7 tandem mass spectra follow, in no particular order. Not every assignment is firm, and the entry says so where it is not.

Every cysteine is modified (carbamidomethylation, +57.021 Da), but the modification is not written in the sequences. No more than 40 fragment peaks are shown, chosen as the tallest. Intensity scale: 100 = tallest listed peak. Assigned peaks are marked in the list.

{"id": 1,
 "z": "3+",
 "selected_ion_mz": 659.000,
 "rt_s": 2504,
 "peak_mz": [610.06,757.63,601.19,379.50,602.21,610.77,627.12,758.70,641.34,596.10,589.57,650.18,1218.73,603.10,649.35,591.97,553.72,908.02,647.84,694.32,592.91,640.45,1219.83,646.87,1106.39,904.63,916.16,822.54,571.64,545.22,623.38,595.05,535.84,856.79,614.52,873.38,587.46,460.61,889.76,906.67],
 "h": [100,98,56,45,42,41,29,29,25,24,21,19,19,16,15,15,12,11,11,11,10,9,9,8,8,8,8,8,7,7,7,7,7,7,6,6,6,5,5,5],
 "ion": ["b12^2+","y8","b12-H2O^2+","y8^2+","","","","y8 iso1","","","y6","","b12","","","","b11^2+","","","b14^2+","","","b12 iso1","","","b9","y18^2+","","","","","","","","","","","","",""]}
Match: SGSSDVRQSSNLPAGSGQLK
Confidence in the match: very likely
Chemical formula: C79H135N27O32
Theoretical neutral mass: 1973.9766 Da
Residues whose order the peaks leave open: S1-G2, S3-S9, S10-N11, P13-A14, G15-K20

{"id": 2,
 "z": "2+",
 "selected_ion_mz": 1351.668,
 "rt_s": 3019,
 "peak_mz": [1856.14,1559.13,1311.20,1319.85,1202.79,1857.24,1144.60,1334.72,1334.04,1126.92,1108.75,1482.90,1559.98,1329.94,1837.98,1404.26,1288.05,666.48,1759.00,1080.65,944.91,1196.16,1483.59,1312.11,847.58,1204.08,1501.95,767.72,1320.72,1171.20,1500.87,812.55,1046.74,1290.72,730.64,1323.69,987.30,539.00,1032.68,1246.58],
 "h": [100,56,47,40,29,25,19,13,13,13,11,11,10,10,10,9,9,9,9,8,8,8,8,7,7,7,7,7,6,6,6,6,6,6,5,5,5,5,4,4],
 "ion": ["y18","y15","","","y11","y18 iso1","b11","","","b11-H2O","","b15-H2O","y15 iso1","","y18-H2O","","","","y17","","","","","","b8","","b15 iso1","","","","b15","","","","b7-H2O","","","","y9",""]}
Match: ETM(ox)KNAGVPTVPGSDGLLQSTEEAVR
Confidence in the match: toss-up

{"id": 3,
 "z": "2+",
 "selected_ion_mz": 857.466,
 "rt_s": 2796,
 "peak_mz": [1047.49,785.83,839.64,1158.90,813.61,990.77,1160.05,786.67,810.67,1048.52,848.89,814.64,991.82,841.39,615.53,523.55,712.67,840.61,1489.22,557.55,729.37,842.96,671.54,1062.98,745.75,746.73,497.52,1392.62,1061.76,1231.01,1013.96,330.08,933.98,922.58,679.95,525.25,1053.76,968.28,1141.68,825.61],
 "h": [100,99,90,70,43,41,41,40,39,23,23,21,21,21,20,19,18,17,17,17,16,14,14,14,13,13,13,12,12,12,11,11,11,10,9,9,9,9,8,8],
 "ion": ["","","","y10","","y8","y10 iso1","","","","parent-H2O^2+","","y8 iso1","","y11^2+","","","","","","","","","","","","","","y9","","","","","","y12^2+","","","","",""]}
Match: IIEEAPAPNISEKFR
Confidence in the match: near certain
Chemical formula: C77H124N20O24
Theoretical neutral mass: 1712.9097 Da
Residues whose order the peaks leave open: I1-E3, P8-R15

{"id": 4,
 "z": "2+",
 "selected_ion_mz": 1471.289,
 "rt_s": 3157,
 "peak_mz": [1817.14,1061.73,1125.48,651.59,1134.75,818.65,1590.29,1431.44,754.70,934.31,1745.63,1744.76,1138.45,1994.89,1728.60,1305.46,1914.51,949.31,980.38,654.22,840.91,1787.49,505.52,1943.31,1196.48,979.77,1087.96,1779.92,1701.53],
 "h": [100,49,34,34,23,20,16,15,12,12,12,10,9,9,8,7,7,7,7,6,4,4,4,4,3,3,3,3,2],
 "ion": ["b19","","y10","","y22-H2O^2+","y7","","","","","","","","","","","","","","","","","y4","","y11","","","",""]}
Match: KIGAATNPIPVADISPTVAPPIPSEPM(ox)NK
Confidence in the match: toss-up

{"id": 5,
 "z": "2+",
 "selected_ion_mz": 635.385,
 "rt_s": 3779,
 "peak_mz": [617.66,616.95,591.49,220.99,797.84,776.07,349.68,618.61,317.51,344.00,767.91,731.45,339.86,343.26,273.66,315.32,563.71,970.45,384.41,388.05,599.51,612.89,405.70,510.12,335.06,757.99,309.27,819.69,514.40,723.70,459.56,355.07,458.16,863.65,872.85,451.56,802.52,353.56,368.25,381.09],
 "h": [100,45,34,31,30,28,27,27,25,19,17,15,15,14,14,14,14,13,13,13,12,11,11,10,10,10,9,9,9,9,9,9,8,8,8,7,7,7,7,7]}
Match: unknown

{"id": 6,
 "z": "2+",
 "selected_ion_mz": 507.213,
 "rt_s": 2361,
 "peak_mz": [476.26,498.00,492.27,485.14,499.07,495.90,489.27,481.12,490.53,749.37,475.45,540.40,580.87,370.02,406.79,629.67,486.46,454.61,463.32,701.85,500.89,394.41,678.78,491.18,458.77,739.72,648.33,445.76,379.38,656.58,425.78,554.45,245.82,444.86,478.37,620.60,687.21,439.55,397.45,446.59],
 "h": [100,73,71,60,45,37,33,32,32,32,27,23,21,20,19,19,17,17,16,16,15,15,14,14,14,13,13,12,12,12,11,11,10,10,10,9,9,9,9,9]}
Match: unknown

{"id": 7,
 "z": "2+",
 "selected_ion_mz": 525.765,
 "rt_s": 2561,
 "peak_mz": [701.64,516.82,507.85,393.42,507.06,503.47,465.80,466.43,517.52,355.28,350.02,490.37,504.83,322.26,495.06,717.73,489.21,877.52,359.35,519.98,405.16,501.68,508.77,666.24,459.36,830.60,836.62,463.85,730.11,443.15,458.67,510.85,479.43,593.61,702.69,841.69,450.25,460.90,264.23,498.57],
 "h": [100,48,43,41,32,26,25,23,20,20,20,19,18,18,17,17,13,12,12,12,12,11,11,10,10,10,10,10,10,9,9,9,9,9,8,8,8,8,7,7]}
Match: unknown

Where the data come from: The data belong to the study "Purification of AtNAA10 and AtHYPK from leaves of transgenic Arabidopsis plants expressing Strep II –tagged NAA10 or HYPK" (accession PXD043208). The specimen is from Arabidopsis thaliana. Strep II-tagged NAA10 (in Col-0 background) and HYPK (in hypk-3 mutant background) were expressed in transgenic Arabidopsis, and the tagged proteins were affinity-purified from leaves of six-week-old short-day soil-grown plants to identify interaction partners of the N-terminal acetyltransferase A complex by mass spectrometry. Proteolysis was carried out with trypsin. Fragmentation by CID; spectra measured on Q Exactive HF. Fragments were measured at unit resolution, so match them within 0.5 m/z.